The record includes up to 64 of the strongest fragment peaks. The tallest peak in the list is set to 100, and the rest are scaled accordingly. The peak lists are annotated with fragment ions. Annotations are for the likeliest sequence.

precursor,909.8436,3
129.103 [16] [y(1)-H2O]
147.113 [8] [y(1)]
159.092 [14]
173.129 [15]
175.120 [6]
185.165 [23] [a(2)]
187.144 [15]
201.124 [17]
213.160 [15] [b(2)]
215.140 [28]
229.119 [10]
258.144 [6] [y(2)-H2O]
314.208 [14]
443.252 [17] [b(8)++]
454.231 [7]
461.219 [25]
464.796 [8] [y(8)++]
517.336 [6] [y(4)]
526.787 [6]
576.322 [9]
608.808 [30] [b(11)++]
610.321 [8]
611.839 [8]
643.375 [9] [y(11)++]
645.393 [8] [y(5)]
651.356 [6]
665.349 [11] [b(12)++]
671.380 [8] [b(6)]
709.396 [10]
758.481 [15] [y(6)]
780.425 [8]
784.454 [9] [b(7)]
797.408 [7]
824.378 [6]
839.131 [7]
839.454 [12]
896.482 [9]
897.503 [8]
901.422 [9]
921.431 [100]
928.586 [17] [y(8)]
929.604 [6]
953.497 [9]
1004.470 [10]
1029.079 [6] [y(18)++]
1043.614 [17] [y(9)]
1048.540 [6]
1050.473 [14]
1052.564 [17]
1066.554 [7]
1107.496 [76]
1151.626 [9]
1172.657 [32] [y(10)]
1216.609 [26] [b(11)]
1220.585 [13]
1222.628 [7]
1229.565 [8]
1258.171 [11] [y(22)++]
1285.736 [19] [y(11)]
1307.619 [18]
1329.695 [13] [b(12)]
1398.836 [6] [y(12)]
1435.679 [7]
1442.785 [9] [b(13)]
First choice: IVSENKITESDILIEDGIIQKIEK
Probability: 65%
Could also be: IVSENKITESDILLEDGIIQKIEK (prob. 30%)
The I/L forms fit the peaks equally well.
Neutral mass: 2726.509 Da
Another precursor seems to contribute: TLVEPGEAVGVVAAQSIGEPGTQMTMR (3+), giving y(1) 175.120, b(2) 215.140, b(3) 314.208, b(8) 797.408, y(7) 824.378, y(8) 921.431, b(10) 953.497, y(9) 1050.473, b(11) 1052.564, y(10) 1107.496, y(11) 1220.585, y(12) 1307.619, y(13) 1435.679

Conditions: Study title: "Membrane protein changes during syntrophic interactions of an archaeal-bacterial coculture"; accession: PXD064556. The study covers Nitratidesulfovibrio vulgaris str. Hildenborough and Methanococcus maripaludis S2. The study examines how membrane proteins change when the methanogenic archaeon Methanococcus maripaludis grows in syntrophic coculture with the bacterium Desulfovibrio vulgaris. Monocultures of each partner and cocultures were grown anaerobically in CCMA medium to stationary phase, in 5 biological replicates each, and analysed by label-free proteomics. Experimental condition: treatment: monoculture; material: whole cells; medium: CCMA medium, anaerobic, 37 °C; time: stationary phase. Protease used: trypsin. Which instrument and fragmentation? Orbitrap Exploris 480 and HCD.